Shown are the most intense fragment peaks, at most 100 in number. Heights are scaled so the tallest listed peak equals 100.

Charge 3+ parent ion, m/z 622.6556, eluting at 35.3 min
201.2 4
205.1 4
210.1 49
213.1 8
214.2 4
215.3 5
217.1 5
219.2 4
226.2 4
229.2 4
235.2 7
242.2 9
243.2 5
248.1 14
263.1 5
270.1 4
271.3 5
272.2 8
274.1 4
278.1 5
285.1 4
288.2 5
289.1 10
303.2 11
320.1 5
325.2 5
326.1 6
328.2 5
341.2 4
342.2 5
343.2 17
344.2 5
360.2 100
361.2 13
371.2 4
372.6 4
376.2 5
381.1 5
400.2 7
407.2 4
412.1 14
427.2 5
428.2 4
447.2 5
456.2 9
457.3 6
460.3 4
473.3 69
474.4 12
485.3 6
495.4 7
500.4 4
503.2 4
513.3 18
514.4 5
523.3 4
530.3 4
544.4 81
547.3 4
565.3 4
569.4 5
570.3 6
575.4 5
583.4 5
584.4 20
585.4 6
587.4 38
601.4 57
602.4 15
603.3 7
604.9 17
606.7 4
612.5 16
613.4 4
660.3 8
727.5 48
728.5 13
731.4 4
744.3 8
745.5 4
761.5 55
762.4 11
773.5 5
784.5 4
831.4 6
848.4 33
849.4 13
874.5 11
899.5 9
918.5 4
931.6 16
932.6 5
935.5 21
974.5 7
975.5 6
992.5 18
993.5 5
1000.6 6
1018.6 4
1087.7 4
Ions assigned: 303.2 [y2] | 360.2 [y3] | 473.3 [y4] | 601.4 [y5] | 761.5 [y6] | 848.4 [y7] | 935.5 [y8] | 992.5 [y9] | 272.2 [b3] | 400.2 [b4] | 513.3 [b5] | 612.5 [b6] | 727.5 [b7] | 874.5 [b8] | 931.6 [b9] | 1018.6 [b10] | 342.2 [y3-H2O] | 343.2 [y3-NH3] | 456.2 [y4-NH3] | 583.4 [y5-H2O] | 584.4 [y5-NH3] | 744.3 [y6-NH3] | 495.4 [b5-H2O] | 544.4 [b11-H2O++] | 361.2 [y3 isotope] | 474.4 [y4 isotope] | 514.4 [b5 isotope] | 585.4 [y5-NH3 isotope] | 602.4 [y5 isotope] | 613.4 [b6 isotope] | 728.5 [b7 isotope] | 745.5 [y6-NH3 isotope] | 762.4 [y6 isotope] | 849.4 [y7 isotope] | 932.6 [b9 isotope] | 993.5 [y9 isotope]
Best match: SAIKIVDFGSSC(+57.02)QLGQR
Posterior probability: 99%
Modifications: carbamidomethylation on C12; Molecular formula: C79H132N24O26S; Precursor mass error: -0.8 ppm; Bond coverage: 13 of 16; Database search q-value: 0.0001

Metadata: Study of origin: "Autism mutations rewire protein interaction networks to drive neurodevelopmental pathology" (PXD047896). The sample material stems from Homo sapiens. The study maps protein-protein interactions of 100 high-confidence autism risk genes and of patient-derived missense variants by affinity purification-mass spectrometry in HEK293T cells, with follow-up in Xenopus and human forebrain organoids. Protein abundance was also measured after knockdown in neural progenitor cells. Recorded for this sample: method: Orbitrap Fusion Lumos, label-free. Protease: trypsin. Fragmentation method: HCD. The fragment scans are low resolution (about ±0.5 m/z).